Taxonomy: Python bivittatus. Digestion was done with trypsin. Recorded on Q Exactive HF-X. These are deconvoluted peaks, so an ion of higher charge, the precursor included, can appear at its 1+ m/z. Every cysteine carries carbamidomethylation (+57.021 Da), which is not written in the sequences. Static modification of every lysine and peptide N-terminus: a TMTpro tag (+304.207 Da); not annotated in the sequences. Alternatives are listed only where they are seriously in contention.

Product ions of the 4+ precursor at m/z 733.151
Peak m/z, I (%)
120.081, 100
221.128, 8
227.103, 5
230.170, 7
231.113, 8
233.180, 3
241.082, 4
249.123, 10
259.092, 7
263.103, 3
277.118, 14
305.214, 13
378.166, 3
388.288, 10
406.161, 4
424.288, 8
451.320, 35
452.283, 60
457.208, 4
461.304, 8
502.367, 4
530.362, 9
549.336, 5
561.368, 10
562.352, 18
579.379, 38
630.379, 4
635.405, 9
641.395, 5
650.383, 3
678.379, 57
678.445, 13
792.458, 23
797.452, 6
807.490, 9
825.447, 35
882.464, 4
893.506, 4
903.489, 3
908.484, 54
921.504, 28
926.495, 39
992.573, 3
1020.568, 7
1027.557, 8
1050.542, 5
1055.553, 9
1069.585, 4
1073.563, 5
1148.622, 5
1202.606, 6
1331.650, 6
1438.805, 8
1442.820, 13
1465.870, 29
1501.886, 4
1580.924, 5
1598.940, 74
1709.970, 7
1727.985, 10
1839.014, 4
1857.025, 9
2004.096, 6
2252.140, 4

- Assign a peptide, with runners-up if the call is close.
  FPEFTFEEPKFDEVQK
Confidence in the match: 99%

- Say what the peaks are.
  120.081 imm. F, 221.128 int. FT-CO, 227.103 int. PE, 231.113 int. FT-H2O, 241.082 int. EE-H2O, 249.123 int. FT, 259.092 int. EE, 263.103 int. FD, 277.118 int. EF, 305.214 intact tag, 378.166 int. EFT, 406.161 int. FEE, 424.288 a_1, 451.320 y_1, 452.283 b_1, 502.367 int. PK-CO, 530.362 int. PK, 549.336 b_2, 561.368 y_2-H2O, 562.352 y_2-NH3, 579.379 y_2, 650.383 a_3, 678.379 b_3, 678.445 y_3, 792.458 int. PKFD, 797.452 a_4, 807.490 y_4, 825.447 b_4, 908.484 b_5-H2O, 921.504 int. PKFDE, 926.495 b_5, 1020.568 int. PKFDEV, 1055.553 b_6-H2O, 1069.585 y_6, 1073.563 b_6, 1202.606 b_7, 1331.650 b_8, 1501.886 y_7, 1580.924 y_8-H2O, 1598.940 y_8, 1709.970 y_9-H2O, 1727.985 y_9, 1839.014 y_10-H2O, 1857.025 y_10, 2004.096 y_11, 2252.140 b_13